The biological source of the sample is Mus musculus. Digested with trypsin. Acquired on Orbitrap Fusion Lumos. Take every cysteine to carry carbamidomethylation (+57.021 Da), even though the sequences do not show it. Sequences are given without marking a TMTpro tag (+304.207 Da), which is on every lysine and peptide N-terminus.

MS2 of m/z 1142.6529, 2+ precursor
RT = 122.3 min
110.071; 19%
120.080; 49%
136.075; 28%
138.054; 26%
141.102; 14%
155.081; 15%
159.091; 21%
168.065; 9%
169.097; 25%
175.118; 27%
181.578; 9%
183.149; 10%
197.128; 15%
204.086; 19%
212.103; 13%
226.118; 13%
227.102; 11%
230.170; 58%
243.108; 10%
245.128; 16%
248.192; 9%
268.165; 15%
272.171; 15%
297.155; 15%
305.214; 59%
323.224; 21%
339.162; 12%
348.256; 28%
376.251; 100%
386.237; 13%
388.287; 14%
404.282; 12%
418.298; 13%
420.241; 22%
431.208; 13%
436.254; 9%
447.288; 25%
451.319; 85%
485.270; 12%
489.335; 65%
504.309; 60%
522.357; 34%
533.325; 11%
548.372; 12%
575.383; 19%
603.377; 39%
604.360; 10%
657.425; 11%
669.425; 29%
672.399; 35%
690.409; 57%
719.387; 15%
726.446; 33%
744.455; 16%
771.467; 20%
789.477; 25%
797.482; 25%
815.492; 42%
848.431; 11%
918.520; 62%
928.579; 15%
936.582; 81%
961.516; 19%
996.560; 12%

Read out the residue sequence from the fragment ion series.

From precursor m/z 1142.6529 and charge 2+, the neutral mass comes to 2283.291 Da.

y series read C-terminus first; origin at water plus a proton (19.018):
y1 451.319: +432.301 = K(+304.21)
y2 522.357: +71.038 = A
y3 669.425: +147.068 = F
y? 936.582: +267.157 = an unassigned stretch
From the final y ion to the whole peptide (MH+): 1347.72 = an unassigned stretch

Beginning at a proton (1.007), read the b ions from the N-terminus:
b1 376.251: +375.244 = A with the terminal +304.21
b2 447.288: +71.037 = A
b3 504.309: +57.021 = G
b4 603.377: +99.068 = V
b5 690.409: +87.032 = S
b6 789.477: +99.068 = V
b7 918.520: +129.043 = E

Given the precursor mass, the b ion at 918.520 and the y ion at 936.582 break bonds that are 430.20 apart: an unassigned stretch

From these steps alone: AAGVSVE[gap 430.20][gap 267.157]FAK.

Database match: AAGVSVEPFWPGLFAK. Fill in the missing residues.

PFW weighs 430.200, for the gap of 430.20.
PGL weighs 267.158, for the gap of 267.157.
Peptide mass: 2283.291 Da (calculated).

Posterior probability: 98%
Fragment ions:
y1 451.319
y2 522.357
y3 669.425
y6 936.582
b1 376.251
b2 447.288
b3 504.309
b4 603.377
b5 690.409
b6 789.477
b7 918.520
b5-18 672.399
b6-18 771.467
a1 348.256
a4 575.383
internal PG 155.081
internal EP 227.102
internal PF 245.128
internal PGL 268.165
internal PFW 431.208
imm(F) 120.080
imm(W) 159.091
cleaved tag 305.214